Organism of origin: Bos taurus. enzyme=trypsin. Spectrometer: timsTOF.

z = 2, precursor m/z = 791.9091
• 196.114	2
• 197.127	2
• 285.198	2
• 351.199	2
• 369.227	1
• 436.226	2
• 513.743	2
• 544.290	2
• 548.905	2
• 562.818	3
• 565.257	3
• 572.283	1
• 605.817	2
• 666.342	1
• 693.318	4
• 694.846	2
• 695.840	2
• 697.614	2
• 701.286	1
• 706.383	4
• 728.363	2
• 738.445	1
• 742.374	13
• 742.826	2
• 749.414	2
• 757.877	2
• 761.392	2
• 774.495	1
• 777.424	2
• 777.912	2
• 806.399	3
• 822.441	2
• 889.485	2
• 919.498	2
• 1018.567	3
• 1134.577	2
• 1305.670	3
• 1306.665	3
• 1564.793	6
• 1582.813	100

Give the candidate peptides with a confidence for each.
VPGPVQQALQSAEMK (prob. 0.99)

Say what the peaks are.
197.127 [b2] | 351.199 [b4] | 565.257 [y5] | 693.318 [y6] | 706.383 [b7] | 742.374 [y14^2+] | 777.424 [b8] | 806.399 [y7] | 1018.567 [b10] | 1305.670 [b13] | 1306.665 [b13 iso1] | 1582.813 [precursor]

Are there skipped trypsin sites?
No.

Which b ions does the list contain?
b2, b4, b7, b8, b10 and b13.

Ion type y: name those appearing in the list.
y5, y6, y7 and y14.